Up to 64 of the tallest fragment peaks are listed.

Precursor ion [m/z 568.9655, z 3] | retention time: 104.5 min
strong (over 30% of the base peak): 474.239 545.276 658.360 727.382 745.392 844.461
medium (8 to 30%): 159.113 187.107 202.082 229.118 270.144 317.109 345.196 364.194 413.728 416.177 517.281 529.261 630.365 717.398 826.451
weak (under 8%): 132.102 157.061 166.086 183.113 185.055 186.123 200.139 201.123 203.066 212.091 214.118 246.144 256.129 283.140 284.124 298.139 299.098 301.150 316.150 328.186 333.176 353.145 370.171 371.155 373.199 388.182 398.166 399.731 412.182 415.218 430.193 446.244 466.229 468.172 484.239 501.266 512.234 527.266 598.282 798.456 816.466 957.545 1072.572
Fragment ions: y1 at 132.102; internal SV-CO at 159.113; internal LS-H2O at 183.113; internal DS-H2O at 185.055; internal NV-CO at 186.123; internal SV at 187.107; internal LS at 201.123; internal SN at 202.082; internal DS at 203.066; internal NV at 214.118; y2-NH3 at 229.118; y2 at 246.144; internal SNV-H2O at 283.140; internal DSN-H2O at 299.098; internal SNV at 301.150; y3-NH3 at 316.150; internal DSN at 317.109; internal VLD at 328.186; y3 at 333.176; b1 at 345.196; internal SNVS at 388.182; y4-NH3 at 415.218; internal DSNV at 416.177; internal LDSN at 430.193; a2 at 446.244; b2 at 474.239; a3 at 517.281; b3-H2O at 527.266; y5-NH3 at 529.261; b3 at 545.276; a4 at 630.365; b4 at 658.360; a5 at 717.398; b5-H2O at 727.382; b5 at 745.392; a6 at 816.466; b6-H2O at 826.451; b6 at 844.461; b7 at 957.545; b8 at 1072.572
Best hit: (tmt)-DEALSVLDSNVSNL (prob. 99%)
Modified residues: a TMT 6/10/11-plex tag on the N-terminus | Elemental formula: C69[13C]4H122N17[15N]O28 | Precursor mass error: -2.0 ppm | Share of listed intensity explained: 85% | Bond coverage: 11 of 13 | Taxon: Drosophila melanogaster | Order taken from the database: S9-V11

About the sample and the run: This one is from Drosophila melanogaster. Sample conditions: run type: fraction series; strain: w1118; material: thorax (skeletal muscle), male; mixed conditions: age 1 week and 8 weeks; fraction: 5. The digesting enzyme was trypsin. MS/MS on Orbitrap Fusion, fragmentation by HCD.